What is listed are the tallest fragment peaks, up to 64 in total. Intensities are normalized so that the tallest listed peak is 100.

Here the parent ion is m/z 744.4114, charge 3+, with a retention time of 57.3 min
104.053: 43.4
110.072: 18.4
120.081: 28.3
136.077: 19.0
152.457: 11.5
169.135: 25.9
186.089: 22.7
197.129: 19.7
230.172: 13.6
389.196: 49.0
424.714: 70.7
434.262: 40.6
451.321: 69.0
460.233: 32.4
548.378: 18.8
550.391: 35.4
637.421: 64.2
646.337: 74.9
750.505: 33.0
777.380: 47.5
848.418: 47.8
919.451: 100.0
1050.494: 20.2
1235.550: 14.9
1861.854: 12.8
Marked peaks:
y1	451.321
y2	550.391
y3	637.421
y4	750.505
b1	434.262
b3	646.337
b4	777.380
b5	848.418
b6	919.451
b7	1050.494
internal-GQ	186.089
immonium M	104.053
immonium F	120.081
Sequence: (+304.21)-EPDMAAMGQFVLSVK(+304.21) (confidence 0.99)
Modified residues: a TMTpro tag on the N-terminus and a TMTpro tag on K15; Elemental formula: C87[13C]14H165N19[15N]4O28S2; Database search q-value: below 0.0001; Protein match: Protocadherin Fat 3 (Fat3, Q8BNA6); Location: 1627-1641; Protein's organism: Mus musculus; Neutral mass: 2230.212 Da; Residues the ladder does not order: P2-D3, G8-V11

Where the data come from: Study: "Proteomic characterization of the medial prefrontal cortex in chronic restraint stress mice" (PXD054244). Material from Mus musculus was analysed. Chronic restraint stress was used to model depression in mice, and proteins of the medial prefrontal cortex were compared between stressed and control mice by TMT-labelled quantitative proteomics. Differential proteins were analysed for functional enrichment, pointing to synaptic function, autophagy and Wnt2b/beta-catenin signalling. The sample: material: medial prefrontal cortex. The sample was digested using trypsin. Recorded on Orbitrap Fusion Lumos.